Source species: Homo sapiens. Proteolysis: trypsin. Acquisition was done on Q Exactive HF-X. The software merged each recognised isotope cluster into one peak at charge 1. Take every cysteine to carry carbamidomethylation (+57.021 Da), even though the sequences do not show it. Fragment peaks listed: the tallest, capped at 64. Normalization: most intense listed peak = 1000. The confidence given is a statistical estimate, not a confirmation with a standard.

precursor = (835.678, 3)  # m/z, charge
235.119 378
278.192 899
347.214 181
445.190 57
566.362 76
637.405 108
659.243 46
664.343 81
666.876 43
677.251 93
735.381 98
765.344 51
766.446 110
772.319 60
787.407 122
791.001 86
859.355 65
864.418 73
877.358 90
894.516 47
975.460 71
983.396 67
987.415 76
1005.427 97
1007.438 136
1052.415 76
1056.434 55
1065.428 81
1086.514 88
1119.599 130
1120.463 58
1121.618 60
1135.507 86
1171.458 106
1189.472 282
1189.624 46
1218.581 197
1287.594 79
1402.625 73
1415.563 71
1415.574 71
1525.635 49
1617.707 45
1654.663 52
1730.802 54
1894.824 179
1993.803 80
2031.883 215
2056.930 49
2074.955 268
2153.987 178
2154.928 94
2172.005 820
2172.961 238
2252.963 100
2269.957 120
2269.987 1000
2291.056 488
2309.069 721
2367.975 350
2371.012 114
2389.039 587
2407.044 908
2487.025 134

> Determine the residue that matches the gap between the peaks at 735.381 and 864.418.
The match is glutamate (E): gap 129.037, residue mass 129.043.

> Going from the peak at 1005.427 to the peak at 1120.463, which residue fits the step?
The separation is 115.036, consistent with aspartate (D) at residue mass 115.027.

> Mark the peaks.
y_2 +PR(+6.02)	278.192
y_3 +S(+79.97)	445.190
y_5 +SK(+4.03)	664.343
y_6 +A	735.381
y_7 +E	864.418
y_10 +PEQ	1218.581
y_20	2367.975
b_2 +HP	235.119
b_6	677.251
b_8 +LS	877.358
b_9 +Q	1005.427
b_10 +D	1120.463
y_3-H3PO4	347.214
y_5-H3PO4	566.362
y_6-H3PO4	637.405
y_7-H3PO4	766.446
y_8-H3PO4	894.516
y_8-NH3	975.460
y_11-H3PO4	1287.594
y_12-H3PO4	1402.625
y_14-H3PO4	1617.707
y_15-H3PO4	1730.802
y_19-H3PO4	2172.961
y_20-H3PO4	2269.987
y_20-H3PO4²⁺	1135.507
b_6-H2O	659.243
b_7-H2O	772.319
b_8-H2O	859.355
b_9-H2O	987.415
b_11-H3PO4	1189.472
b_13-H3PO4	1415.574
b_19-H3PO4²⁺	1065.428

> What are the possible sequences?
HPPDDDLSQDS(+79.97)PEQEASK(+4.03)S(+79.97)PR(+6.02)
Conf.: almost certain

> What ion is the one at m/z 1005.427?
m/z 1005.427 is labelled b_9, which refers to the first 9 residues (HPPDDDLSQ), charge 1+.

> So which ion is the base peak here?
Assignment for m/z 2269.987: y_20-H3PO4, i.e. the last 20 residues (PPDDDLSQDSPEQEASKSPR), charge 1+ after loss of phosphoric acid.

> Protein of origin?
Forkhead box protein J2 (FOXJ2, Q9P0K8), residues 154 to 174.